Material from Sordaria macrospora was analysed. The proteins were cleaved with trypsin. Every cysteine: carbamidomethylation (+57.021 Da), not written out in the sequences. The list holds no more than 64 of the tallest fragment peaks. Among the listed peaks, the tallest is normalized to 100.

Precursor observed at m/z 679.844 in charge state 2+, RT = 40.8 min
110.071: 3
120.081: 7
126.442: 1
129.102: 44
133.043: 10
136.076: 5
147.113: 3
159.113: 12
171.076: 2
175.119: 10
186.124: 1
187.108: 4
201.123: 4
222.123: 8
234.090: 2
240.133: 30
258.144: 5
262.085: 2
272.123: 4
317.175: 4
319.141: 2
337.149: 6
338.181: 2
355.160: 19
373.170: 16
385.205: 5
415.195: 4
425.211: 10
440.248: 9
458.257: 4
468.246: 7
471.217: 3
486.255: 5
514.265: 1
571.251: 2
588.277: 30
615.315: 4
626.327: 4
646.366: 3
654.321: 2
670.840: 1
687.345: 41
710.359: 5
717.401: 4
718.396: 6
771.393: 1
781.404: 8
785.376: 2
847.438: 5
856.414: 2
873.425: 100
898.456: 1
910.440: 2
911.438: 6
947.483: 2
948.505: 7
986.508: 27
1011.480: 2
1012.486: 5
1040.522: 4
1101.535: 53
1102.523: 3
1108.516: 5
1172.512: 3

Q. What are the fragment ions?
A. 175.119 [y1], 338.181 [y2], 425.211 [y3], 588.277 [y4], 687.345 [y5], 873.425 [y6], 986.508 [y7], 1101.535 [y8], 615.315 [y9(2+)], 258.144 [b2], 373.170 [b3], 486.255 [b4], 571.251 [y4-NH3], 240.133 [b2-H2O], 355.160 [b3-H2O], 468.246 [b4-H2O], 654.321 [b5-H2O], 458.257 [a4], 670.840 [precursor-H2O(2+)], 415.195 [internal-DIW], 514.265 [internal-DIWV], 136.076 [Y immonium]

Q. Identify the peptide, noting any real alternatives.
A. EKDIWVYSYR [0.99]

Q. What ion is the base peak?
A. m/z 873.425, ion y6, the last 6 residues (WVYSYR), charge 1+.

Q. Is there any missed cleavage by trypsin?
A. Cleavage was missed after K2, for a total of 1.

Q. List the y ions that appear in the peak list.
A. y1, y2, y3, y4, y5, y6, y7, y8 and y9.